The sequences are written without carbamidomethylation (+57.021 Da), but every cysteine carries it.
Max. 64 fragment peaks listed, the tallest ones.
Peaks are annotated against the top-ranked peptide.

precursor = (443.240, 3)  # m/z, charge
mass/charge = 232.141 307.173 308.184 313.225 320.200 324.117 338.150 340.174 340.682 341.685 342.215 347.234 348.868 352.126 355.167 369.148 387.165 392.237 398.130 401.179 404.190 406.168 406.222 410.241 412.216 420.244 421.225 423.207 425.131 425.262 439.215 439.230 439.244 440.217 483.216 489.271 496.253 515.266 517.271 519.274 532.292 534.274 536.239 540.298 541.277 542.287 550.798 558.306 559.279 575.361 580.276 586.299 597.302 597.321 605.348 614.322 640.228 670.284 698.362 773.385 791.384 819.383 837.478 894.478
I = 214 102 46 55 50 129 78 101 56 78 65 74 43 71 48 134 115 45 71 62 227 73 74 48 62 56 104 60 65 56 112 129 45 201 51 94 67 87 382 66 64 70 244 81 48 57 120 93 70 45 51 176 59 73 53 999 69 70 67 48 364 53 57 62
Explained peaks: 614.322 [y6], 517.271 [y5], 404.190 [y4], 232.141 [y2], 440.217 [internal-PLGDG], 550.798 [y10-NH3^2+], 387.165 [y4-NH3], 439.215 [b4], 406.222 [b7^2+], 597.302 [y6-NH3]
Top hit: (pyro)-QVLDFKPLGDGR
Posterior probability: 0.90
Elemental formula: C60H94N16O18
Intensity explained: 37%
Bond coverage: 5 of 11
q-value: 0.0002
Stretches of unproven order: Q1-D4, F5-K6, G9-D10, G11-R12

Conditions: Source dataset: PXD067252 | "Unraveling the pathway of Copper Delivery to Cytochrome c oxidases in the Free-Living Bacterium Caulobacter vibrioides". The sample analysed here came from Caulobacter vibrioides NA1000. The sample: strain: NA1000; material: whole cells. Proteins were digested with trypsin. What were the spectra measured on? timsTOF Pro.